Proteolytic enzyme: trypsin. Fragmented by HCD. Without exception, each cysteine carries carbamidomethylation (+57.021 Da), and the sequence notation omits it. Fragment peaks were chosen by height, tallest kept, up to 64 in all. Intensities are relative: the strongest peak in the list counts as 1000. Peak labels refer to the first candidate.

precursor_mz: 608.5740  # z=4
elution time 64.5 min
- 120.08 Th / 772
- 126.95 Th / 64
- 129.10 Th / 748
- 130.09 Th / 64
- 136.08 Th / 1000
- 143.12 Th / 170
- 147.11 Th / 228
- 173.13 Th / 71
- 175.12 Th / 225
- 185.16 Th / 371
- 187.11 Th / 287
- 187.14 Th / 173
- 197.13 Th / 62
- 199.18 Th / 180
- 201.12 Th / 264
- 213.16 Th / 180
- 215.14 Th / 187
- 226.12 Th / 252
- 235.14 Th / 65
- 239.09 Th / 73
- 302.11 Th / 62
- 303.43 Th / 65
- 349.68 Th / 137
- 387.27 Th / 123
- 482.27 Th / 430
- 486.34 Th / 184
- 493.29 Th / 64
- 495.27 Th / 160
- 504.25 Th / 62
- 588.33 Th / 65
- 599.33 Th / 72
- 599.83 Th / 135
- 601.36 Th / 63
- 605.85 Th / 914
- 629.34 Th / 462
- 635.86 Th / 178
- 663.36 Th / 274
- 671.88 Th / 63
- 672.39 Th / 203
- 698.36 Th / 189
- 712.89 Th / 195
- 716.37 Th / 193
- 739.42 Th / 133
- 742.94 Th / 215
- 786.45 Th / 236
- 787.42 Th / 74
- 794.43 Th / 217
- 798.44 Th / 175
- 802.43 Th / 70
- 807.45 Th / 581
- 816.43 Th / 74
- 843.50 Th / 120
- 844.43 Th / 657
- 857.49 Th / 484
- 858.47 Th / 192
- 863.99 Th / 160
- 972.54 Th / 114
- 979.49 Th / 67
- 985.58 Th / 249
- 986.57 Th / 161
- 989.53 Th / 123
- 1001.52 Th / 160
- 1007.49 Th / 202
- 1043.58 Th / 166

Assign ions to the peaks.
175.12 -> y1, 387.27 -> y3, 486.34 -> y4, 601.36 -> y5, 672.39 -> y6, 786.45 -> y7, 857.49 -> y8, 985.58 -> y9, 493.29 -> y9++, 605.85 -> y11++, 663.36 -> y12++, 712.89 -> y13++, 794.43 -> y14++, 482.27 -> b4, 629.34 -> b5, 716.37 -> b6, 844.43 -> b7, 1007.49 -> b8, 504.25 -> b8++, 698.36 -> b6-H2O, 349.68 -> b6-H2O++, 816.43 -> a7, 185.16 -> int VL-CO, 213.16 -> int VL, 226.12 -> int PQ, 120.08 -> imm(F), 136.08 -> imm(Y)

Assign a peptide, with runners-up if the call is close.
RLPDFSQYVDPQKANADVVLR
Confidence: 0.99

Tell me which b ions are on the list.
b4, b5, b6, b7 and b8.

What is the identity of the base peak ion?
The peak at m/z 136.08 comes from imm(Y), that is, the immonium ion of tyrosine.

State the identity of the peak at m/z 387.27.
The peak at m/z 387.27 is the ion y3, which here means the last 3 residues (VLR), charge 1+.